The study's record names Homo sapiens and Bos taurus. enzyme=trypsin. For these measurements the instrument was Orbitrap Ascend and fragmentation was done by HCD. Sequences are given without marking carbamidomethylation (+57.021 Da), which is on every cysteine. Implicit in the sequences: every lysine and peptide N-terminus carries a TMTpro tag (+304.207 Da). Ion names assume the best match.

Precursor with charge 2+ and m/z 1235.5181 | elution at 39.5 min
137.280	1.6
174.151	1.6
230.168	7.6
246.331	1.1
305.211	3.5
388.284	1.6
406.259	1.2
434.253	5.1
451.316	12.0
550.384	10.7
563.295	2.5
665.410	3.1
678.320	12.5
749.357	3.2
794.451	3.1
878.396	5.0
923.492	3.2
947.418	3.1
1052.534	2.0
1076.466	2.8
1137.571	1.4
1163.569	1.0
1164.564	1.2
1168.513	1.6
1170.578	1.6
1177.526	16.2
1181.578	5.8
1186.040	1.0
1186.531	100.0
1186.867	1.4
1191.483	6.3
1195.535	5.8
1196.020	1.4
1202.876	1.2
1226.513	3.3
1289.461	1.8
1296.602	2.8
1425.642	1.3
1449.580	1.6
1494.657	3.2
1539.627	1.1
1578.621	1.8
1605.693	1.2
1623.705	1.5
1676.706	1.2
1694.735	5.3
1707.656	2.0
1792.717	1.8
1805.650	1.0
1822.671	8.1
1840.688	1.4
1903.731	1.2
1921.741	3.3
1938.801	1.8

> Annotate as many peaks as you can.
y1+ +K at 451.316, y2+ +V at 550.384, y3+ +D at 665.410, y4+ +E at 794.451, y5+ +E at 923.492, y6+ +E at 1052.534, y7+ +E at 1181.578, y8+ +D at 1296.602, y9+ +E at 1425.642, y12+ +AES(ph) at 1792.717, b1+ +E at 434.253, b2+ +E at 563.295, b3+ +D at 678.320, b4+ +A at 749.357, b5+ +E at 878.396, b8+ +S(ph)ED at 1289.461, y7-H2O+ at 1163.569, y10-H3PO4+ at 1494.657, y11-H3PO4+ at 1623.705, y12-H3PO4+ at 1694.735, y14-H3PO4+ at 1938.801, b6-H3PO4+ at 947.418, b7-H3PO4+ at 1076.466, b8-H3PO4+ at 1191.483, b10-H3PO4+ at 1449.580, b11-H3PO4+ at 1578.621, b12-H3PO4+ at 1707.656, b13-H3PO4+ at 1822.671, b14-H3PO4+ at 1921.741, a1+ at 406.259, prec-H3PO4++ at 1186.531, prec-H2O++ at 1226.513, cleaved tag at 305.211, y7-H2O+ iso1 at 1164.564

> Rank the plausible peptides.
EEDAES(ph)EDEEEEDVK, confident, 99%

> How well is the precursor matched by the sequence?
Error in ppm: -9.6 (calculated m/z 1235.5299).